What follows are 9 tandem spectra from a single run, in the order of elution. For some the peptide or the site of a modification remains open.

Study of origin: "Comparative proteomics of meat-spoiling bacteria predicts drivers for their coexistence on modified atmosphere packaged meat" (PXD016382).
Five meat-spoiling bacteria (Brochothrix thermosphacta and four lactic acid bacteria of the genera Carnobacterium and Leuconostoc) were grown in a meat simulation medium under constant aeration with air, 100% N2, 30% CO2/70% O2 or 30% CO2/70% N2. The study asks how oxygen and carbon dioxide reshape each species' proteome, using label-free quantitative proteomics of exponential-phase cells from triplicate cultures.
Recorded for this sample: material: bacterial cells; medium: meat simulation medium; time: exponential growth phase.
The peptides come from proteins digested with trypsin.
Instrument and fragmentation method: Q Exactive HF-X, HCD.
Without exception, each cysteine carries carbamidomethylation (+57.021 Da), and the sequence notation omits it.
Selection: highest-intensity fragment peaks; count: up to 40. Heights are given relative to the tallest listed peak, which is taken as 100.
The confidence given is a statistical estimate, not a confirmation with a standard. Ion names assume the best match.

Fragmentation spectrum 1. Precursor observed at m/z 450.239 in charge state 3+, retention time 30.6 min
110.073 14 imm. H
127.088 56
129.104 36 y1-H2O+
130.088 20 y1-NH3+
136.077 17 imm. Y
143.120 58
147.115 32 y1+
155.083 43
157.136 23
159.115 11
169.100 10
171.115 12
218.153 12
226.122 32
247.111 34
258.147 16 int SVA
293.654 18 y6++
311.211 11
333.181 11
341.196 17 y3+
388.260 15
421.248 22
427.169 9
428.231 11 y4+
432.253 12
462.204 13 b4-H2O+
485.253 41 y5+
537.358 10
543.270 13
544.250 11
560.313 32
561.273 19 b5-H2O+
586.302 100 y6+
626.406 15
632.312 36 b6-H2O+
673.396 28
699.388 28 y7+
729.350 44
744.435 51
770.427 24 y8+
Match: QYTSVAITGSHGK (99%)
Elemental formula: C58H93N17O20 | Source protein: UDP-N-acetylmuramate--L-alanine ligase (murC, A0AAW8RB66) | Taxon: Carnobacterium divergens | Neutral mass: 1347.695 Da
Probable co-eluting peptide: GPAINEVAK (2+, m/z 449.76): b2+ 155.083, y2+ 218.153, b3+ 226.122, y5+ 560.313, y6+ 673.396, y7+ 744.435

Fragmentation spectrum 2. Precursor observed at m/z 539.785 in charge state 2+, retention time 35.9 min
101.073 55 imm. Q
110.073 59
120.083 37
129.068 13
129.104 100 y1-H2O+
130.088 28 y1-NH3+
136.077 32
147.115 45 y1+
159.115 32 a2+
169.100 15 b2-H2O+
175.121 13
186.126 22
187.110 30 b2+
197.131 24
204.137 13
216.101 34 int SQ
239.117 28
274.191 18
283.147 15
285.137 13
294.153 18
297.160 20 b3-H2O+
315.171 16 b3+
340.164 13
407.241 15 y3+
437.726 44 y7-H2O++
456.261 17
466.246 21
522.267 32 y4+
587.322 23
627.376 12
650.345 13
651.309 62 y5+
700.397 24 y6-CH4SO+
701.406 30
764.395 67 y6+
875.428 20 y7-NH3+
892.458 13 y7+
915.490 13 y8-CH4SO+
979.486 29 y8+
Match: VSQIEDM(+15.99)LK (99%)
Elemental formula: C45H79N11O17S | Source protein: Aminotransferase (CKN69_07995, A0A7Z8G448) | Taxon: Carnobacterium divergens | Neutral mass: 1077.555 Da

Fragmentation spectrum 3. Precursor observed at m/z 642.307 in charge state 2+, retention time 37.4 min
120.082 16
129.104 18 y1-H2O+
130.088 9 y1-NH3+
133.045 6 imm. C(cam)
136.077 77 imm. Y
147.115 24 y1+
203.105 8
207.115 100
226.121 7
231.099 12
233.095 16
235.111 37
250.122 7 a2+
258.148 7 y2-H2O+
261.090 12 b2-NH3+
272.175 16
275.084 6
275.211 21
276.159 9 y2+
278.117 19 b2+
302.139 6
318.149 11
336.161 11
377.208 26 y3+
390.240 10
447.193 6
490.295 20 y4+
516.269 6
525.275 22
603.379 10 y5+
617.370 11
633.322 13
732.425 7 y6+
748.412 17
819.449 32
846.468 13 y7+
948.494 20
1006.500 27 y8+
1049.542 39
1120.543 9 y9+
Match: YNCNEILTEK (99%)
Elemental formula: C54H86N14O20S | Source protein: Resolvase (CKN69_13180, A0A2R8A2P8) | Taxon: Carnobacterium divergens | Neutral mass: 1282.599 Da

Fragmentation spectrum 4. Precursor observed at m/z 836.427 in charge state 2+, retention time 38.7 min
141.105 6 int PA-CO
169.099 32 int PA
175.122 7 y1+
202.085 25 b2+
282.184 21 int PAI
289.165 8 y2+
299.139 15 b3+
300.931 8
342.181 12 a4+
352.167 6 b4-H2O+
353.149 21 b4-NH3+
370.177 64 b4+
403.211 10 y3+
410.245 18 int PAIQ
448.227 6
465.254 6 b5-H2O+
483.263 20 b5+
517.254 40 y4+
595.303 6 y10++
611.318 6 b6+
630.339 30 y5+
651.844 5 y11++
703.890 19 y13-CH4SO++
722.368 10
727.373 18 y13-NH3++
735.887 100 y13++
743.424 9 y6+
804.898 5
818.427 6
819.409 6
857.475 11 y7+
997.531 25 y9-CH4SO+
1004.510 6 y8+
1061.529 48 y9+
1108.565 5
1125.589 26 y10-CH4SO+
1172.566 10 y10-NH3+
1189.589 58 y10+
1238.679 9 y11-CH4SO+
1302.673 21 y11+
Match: SNPAIQGM(+15.99)NIINNNR (99%)
Elemental formula: C67H114N24O24S | Neutral mass: 1670.839 Da

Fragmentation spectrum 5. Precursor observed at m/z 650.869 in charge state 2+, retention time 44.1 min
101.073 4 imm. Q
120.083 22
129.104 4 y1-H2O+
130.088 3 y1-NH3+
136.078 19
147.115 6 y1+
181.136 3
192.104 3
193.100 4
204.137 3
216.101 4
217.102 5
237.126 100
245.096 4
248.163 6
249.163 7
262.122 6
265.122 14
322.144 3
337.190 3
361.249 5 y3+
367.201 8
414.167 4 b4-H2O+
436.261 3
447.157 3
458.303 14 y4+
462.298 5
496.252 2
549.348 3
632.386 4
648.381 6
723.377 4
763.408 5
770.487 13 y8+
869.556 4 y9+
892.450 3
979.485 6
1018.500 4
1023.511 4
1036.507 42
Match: ESSQVGAAIPTLK (90%)
Elemental formula: C56H97N15O20 | Neutral mass: 1299.723 Da
Probable co-eluting peptide: TYGSEDWTLTK (2+, m/z 650.82): y2+ 248.163, b2+ 265.122, b3+ 322.144, y4+ 462.298, y5+ 648.381, y6+ 763.408, y7+ 892.450, y8+ 979.485, y9+ 1036.507

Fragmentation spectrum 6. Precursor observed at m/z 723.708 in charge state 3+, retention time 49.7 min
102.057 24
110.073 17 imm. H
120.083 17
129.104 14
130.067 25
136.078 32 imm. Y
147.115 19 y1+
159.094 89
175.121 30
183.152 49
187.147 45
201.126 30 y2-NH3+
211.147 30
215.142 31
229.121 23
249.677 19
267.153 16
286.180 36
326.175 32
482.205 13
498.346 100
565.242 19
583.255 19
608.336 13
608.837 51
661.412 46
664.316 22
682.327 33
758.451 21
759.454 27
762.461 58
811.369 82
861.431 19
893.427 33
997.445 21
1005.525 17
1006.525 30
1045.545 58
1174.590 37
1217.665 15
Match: GNDEAHTIGLGAMGLHTYLAK (60%) or other (40%)
Neutral mass: 2168.102 Da

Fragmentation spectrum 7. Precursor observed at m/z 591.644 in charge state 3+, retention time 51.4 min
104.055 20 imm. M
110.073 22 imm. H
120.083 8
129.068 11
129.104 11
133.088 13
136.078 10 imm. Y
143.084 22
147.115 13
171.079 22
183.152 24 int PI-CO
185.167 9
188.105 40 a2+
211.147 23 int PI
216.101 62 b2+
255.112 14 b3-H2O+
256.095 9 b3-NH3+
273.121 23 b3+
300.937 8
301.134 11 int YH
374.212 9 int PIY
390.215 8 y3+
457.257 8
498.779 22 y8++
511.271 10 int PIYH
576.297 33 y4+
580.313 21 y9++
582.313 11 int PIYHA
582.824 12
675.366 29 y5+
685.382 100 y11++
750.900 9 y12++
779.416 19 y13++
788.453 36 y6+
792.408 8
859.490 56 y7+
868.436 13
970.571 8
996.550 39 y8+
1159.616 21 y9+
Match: NTGMPIYHALVWQSR (99%)
Elemental formula: C80H121N23O21S | Source protein: Glycerol kinase (glpK, A0AAW8RBP6) | Taxon: Carnobacterium divergens | Neutral mass: 1771.910 Da

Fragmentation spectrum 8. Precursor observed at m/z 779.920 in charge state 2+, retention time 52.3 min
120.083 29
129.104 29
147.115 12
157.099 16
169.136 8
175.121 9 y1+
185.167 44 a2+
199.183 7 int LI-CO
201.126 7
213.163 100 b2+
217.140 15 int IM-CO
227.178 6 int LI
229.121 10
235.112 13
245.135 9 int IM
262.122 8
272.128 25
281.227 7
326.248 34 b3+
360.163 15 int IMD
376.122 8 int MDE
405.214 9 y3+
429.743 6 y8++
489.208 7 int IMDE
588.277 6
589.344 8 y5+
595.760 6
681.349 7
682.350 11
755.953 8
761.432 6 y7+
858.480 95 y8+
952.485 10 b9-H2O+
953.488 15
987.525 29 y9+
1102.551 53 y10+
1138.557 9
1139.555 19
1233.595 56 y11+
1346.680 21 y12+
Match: VLIMDEPTAALTER (99%)
Elemental formula: C67H115N17O23S | Neutral mass: 1557.825 Da

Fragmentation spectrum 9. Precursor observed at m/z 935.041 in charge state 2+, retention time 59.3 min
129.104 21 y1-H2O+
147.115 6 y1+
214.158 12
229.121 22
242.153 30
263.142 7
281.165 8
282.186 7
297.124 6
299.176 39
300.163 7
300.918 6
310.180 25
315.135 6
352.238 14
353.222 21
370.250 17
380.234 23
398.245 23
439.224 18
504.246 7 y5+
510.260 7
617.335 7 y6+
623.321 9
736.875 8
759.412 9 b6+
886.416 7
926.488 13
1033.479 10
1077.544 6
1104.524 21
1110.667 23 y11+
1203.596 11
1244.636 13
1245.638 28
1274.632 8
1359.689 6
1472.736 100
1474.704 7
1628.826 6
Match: KWETTLPIALVIGNEGK (90%)
Elemental formula: C86H141N21O25 | Neutral mass: 1868.067 Da
Probable co-eluting peptide: QLGVPTAVAFSNYFEAR (2+, m/z 935.49): b2+ 242.153, b3+ 299.176, b4+ 398.245, y7+ 886.416, y9+ 1104.524, y10+ 1203.596, y11+ 1274.632, y13+ 1472.736, y15+ 1628.826